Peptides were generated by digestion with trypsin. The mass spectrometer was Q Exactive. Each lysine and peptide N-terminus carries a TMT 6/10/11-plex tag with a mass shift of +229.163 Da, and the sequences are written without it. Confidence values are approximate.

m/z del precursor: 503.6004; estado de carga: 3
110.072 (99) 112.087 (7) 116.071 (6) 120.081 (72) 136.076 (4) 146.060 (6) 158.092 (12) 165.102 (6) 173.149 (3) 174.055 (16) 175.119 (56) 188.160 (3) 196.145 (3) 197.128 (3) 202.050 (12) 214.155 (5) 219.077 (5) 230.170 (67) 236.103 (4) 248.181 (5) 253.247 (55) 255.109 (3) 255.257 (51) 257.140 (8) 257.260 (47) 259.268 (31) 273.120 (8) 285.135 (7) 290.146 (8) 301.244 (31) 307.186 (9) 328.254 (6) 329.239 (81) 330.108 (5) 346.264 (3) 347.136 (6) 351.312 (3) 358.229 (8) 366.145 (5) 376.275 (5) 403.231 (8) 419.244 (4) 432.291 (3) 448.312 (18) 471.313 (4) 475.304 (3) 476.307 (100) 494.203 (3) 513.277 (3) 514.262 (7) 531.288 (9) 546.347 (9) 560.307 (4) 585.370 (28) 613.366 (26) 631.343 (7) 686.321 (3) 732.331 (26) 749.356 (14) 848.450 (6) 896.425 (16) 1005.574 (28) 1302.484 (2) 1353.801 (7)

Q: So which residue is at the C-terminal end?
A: R = arginine.

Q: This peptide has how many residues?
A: The peptide has 9 residues.

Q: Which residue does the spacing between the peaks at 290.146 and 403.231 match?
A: Spacing 113.085 -> leucine or isoleucine (L/I), residue mass 113.084.

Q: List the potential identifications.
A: VFHFW[+31.9898]QIDR
Estimated confidence: 90%

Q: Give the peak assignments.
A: H immonium (110.072); R-NH3 immonium (112.087); F immonium (120.081); y1-NH3 (158.092); y1 (175.119); intact tag (230.170); y4-H2O(2+) (257.140); y2-NH3 (273.120); internal FH (285.135); y2 (290.146); a1 (301.244); b3(2+) (307.186); b1 (329.239); internal W[+31.9898]Q (347.136); internal FW[+31.9898] (366.145); y3 (403.231); a2 (448.312); b2 (476.307); internal FW[+31.9898]Q (494.203); y4-H2O (513.277); y4-NH3 (514.262); y4 (531.288); a3 (585.370); b3 (613.366); y5-NH3 (732.331); y5 (749.356); y6 (896.425)